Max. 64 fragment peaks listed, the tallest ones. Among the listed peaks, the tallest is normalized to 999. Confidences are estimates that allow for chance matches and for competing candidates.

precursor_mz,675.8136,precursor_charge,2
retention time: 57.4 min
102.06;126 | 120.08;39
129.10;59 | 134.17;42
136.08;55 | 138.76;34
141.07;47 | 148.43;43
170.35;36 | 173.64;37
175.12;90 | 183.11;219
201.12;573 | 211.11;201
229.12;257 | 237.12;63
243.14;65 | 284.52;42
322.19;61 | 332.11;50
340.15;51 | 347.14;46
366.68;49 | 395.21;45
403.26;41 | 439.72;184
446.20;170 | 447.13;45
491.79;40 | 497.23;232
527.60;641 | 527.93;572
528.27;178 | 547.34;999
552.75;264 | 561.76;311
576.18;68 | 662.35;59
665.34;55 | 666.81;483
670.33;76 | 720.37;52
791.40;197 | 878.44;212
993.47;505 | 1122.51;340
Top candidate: EVEN(+0.98)SEDPKFR
How sure: confident, 99%
Elemental formula: C57H87N15O23
Precursor mass error: +2.0 ppm
Bonds covered: 8 of 10
Source protein: Vinculin (VCL, P18206)
Residues: 770-780
Species: Homo sapiens
Precursor neutral mass: 1349.613 Da
Residues whose order the peaks leave open: E1-V2, P8-K9
Peak identities: 102.06 is a1; 120.08 is imm(F); 175.12 is y1; 201.12 is a2; 211.11 is b2-18; 229.12 is b2; 322.19 is y2; 332.11 is int EN(+0.98)S; 340.15 is b3-18; 439.72 is y7(2+); 447.13 is int N(+0.98)SED; 497.23 is y8(2+); 547.34 is y4; 552.75 is y9-18(2+); 561.76 is y9(2+); 662.35 is y5; 666.81 is precursor-18(2+); 791.40 is y6; 878.44 is y7; 993.47 is y8; 1122.51 is y9

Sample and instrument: Species sampled: Homo sapiens. Sample details: material: FFPE prostate tissue; extract: whole cell protein extract; method: super-SILAC spike-in, SAX fractionation, Q Exactive. Peptides were produced with trypsin as the protease. Ion dissociation was performed by HCD.